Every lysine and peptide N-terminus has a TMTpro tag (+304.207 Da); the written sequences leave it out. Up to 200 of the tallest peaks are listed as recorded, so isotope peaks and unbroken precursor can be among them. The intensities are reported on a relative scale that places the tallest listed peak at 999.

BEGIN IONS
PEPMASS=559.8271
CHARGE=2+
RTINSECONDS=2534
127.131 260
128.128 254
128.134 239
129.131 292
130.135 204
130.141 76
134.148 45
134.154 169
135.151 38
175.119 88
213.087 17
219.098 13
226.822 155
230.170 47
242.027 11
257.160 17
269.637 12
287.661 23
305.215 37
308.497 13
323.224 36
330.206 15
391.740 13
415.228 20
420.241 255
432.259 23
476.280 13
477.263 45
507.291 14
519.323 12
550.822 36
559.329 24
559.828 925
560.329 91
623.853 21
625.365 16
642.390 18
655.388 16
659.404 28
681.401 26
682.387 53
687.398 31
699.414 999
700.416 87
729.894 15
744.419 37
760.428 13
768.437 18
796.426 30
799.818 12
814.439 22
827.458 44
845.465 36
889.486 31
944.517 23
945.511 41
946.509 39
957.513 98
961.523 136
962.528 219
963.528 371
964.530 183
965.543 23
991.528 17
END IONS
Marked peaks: y1 +R at 175.119 | y4 +GTV at 432.259 | y6 +PI at 642.390 | y7 +G at 699.414 | b1 +N(+0.98) at 420.241 | b2 +G at 477.263 | b4 +PI at 687.398 | b5 +G at 744.419 | b6 +T at 845.465 | y2-NH3 at 257.160 | y4-NH3 at 415.228 | y6-NH3 at 625.365 | y7-H2O at 681.401 | y7-NH3 at 682.387 | b6-H2O at 827.458 | a4 at 659.404 | precursor-H2O^2 at 550.822 | precursor^2 at 559.828 | tag ion at 305.215 | reporter ion at 127.131 | reporter ion at 128.128 | reporter ion at 128.134 | reporter ion at 129.131 | reporter ion at 130.135 | reporter ion at 130.141 | reporter ion at 134.148 | reporter ion at 134.154 | reporter ion at 135.151 | precursor^2 13C at 560.329 | y7 13C at 700.416
Leading candidate: N(+0.98)GPIGTVR
Match confidence: 99%
Calculated mass: 1117.6416 Da
Precursor error: -1.8 ppm
Cleavages seen: 6 of 7
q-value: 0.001
Precursor neutral mass: 1117.640 Da

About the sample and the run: Digestion of the proteins employed trypsin. Source instrument: Orbitrap Fusion Lumos.